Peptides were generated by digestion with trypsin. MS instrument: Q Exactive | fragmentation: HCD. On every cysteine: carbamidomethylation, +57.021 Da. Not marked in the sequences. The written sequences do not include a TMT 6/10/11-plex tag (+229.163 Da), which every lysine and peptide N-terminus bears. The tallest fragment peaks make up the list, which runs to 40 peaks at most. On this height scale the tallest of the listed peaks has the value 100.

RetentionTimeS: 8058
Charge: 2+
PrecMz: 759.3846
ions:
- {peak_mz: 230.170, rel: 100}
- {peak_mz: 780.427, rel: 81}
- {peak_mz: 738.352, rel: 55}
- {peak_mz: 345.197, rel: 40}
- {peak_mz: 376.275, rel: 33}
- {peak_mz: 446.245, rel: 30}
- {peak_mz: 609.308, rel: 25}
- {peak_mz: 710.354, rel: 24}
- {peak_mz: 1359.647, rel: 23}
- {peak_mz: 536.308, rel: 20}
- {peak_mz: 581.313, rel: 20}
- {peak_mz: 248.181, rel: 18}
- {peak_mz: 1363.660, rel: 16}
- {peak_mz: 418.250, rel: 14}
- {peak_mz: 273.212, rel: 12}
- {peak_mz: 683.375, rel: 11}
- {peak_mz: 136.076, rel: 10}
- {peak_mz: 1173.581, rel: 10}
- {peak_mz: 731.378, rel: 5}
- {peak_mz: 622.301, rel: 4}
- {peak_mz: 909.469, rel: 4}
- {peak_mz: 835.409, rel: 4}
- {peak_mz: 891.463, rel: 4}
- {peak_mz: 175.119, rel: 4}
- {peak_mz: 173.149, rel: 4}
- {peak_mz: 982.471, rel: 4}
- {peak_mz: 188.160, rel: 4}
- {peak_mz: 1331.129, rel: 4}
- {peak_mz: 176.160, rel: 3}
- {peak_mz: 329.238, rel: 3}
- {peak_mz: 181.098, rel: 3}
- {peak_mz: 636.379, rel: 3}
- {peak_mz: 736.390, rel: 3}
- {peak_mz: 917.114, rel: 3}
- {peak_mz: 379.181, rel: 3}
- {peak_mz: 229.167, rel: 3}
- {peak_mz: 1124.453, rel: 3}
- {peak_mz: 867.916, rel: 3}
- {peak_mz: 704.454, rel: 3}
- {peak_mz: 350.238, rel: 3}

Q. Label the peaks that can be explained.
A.
ion	m/z
y1 +K	376.275
y2 +C	536.308
y3 +F	683.375
y4 +P	780.427
y5 +E	909.469
y7 +TY	1173.581
b1 +D	345.197
b2 +T	446.245
b3 +Y	609.308
b4 +E	738.352
b5 +P	835.409
b6 +F	982.471
y5-H2O	891.463
a2	418.250
a3	581.313
a4	710.354
Y immonium	136.076
tag ion	230.170

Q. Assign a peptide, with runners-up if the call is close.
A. DTYEPFCK
Match confidence: probable, 90%

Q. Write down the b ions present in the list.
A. b1, b2, b3, b4, b5 and b6.